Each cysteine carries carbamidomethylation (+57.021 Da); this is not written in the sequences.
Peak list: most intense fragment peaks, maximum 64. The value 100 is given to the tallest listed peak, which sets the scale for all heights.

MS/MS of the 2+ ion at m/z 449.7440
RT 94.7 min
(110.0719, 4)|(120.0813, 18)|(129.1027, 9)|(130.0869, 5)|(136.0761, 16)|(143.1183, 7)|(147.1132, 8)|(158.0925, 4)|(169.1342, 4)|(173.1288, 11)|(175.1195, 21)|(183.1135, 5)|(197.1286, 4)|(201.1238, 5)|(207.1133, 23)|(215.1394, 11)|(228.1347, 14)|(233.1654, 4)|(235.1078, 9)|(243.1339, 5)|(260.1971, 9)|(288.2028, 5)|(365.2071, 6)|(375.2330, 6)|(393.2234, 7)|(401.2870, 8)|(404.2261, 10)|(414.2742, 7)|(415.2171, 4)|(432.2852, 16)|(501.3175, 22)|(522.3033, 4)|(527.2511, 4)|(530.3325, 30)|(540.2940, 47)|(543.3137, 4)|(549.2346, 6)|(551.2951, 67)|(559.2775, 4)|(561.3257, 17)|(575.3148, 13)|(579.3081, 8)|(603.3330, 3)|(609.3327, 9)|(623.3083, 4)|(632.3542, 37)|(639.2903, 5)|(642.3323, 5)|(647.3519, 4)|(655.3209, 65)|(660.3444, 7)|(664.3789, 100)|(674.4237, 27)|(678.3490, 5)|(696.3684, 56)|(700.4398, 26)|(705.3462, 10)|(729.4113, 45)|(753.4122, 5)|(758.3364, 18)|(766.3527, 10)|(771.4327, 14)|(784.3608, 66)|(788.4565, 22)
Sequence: SFLFQTR, 0.99
Modified residues: none; Chemical formula: C42H63N11O11; Calculated monoisotopic mass: 897.4709 Da; Mass error: +2.9 ppm; Intensity explained: 25%; Bond coverage: 4 of 6; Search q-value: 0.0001
Assignments: 120.0813 imm. F | 158.0925 y1-NH3 | 175.1195 y1 | 207.1133 a2 | 235.1078 b2 | 404.2261 y3 | 551.2951 y4 | 647.3519 y5-NH3 | 664.3789 y5
Probably co-isolated: LEDFFAR [z=2] - 243.1339 b2 | 393.2234 y3 | 540.2940 y4 | 655.3209 y5 | 784.3608 y6

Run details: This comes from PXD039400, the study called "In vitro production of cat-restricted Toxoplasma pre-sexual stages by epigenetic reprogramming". Organisms in this study: Homo sapiens and Toxoplasma gondii RH. The study tests whether the transcription factors AP2XII-1 and AP2XI-2 repress merozoite genes in Toxoplasma tachyzoites. Human fibroblasts were infected with an RH strain in which both factors carry auxin-inducible degrons. The cells were treated with indole-3-acetic acid for 24, 32 or 48 h or mock-treated, and whole-proteome changes were measured in three biological replicates per condition. Conditions of this sample: strain: RH AP2XII-1 mAID / AP2XI-2 mAID; material: infected human foreskin fibroblast cells; genotype: AP2XII-1 and AP2XI-2 conditional double knockdown (auxin-inducible degron); treatment: indole-3-acetic acid (AP2 depletion); time: 48 h; medium: DMEM with 10% fetal bovine serum. The enzyme used for digestion was trypsin. The spectra were recorded on Q Exactive HF.